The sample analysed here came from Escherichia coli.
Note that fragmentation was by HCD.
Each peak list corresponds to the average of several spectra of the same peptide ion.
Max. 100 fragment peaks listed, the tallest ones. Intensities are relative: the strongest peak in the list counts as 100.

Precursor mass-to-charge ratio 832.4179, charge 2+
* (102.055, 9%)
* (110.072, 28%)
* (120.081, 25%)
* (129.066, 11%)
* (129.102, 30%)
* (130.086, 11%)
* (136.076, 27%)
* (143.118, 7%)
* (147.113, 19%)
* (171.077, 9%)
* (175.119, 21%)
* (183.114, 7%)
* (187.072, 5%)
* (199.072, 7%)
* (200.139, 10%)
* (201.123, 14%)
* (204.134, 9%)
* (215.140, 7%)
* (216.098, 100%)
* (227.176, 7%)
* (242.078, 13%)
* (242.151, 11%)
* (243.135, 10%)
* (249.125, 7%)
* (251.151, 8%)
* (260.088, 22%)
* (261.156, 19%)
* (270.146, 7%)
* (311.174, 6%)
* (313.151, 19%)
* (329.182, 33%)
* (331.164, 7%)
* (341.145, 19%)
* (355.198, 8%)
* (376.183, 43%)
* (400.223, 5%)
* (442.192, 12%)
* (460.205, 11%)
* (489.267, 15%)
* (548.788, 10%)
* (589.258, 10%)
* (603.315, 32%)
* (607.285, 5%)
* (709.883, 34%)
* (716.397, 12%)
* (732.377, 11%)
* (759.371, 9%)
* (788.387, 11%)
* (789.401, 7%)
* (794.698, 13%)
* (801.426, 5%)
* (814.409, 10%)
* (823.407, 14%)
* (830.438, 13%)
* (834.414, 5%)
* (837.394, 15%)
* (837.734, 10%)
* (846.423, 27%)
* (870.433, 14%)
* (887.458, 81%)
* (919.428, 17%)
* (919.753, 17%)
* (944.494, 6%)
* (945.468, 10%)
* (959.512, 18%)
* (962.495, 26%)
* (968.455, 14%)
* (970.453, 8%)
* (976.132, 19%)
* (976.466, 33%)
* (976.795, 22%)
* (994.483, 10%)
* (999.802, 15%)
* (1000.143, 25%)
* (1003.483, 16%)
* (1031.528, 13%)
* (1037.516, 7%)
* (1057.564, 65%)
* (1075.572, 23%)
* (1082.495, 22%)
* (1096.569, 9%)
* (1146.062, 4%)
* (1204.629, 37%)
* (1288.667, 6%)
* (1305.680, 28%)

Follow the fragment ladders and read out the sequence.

The precursor ion at m/z 832.4179 carries charge 2+, so its neutral mass is 1662.821 Da.

Stepping through the y ions from the C-terminus, beginning from water plus a proton (19.018):
y1 147.113: +128.095 = K
y2 204.134: +57.021 = G
y3 261.156: +57.022 = G
y4 376.183: +115.027 = perhaps D
y5 489.267: +113.084 = L/I
y6 603.315: +114.048 = N
y7 716.397: +113.082 = L/I
y8 830.438: +114.041 = N
y9 887.458: +57.020 = G
y11 1057.564: +170.106 = a gap, perhaps A + V, or G + L/I
y12 1204.629: +147.065 = F
y13 1305.680: +101.051 = T
From the last y ion up to MH+: 358.15 = unidentified residues

b ions in order from the N-terminus, measured from a proton (1.007):
b ion 260.088: +259.081 = a gap, perhaps M + Q
b ion 460.205: +200.117 = a gap, perhaps L/I + S, or T + V
b ion 1288.667: +828.462 = unidentified residues

Given the precursor mass, the b ion at 260.088 and the y ion at 1305.680 break bonds that are 99.07 apart: V

Result: (259.081 Da)VTF(170.106 Da)GNLNL(115.027 Da)GGK, incomplete where a mass is shown. L is written for L/I.

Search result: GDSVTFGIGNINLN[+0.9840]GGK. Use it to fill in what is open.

259.081 = GDS (calculated 259.080)
170.106 = GI (calculated 170.106)
115.027 = N[+0.9840] (calculated 115.027)
Total: 1662.821 Da calculated, 1662.821 Da from the precursor.

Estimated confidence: 0.99
Labelled peaks: 120.08 (F immonium) | 129.10 (y_1-18) | 130.09 (y_1-17) | 147.11 (y_1) | 204.13 (y_2) | 242.08 (b_3-18) | 260.09 (b_3) | 261.16 (y_3) | 341.15 (b_4-18) | 376.18 (y_4) | 442.19 (b_5-18) | 460.21 (b_5) | 489.27 (y_5) | 589.26 (b_6-18) | 603.32 (y_6) | 716.40 (y_7) | 759.37 (b_8-18) | 823.41 (p-18^2) | 830.44 (y_8) | 870.43 (y_9-17) | 887.46 (y_9) | 1057.56 (y_11) | 1204.63 (y_12) | 1288.67 (b_13) | 1305.68 (y_13)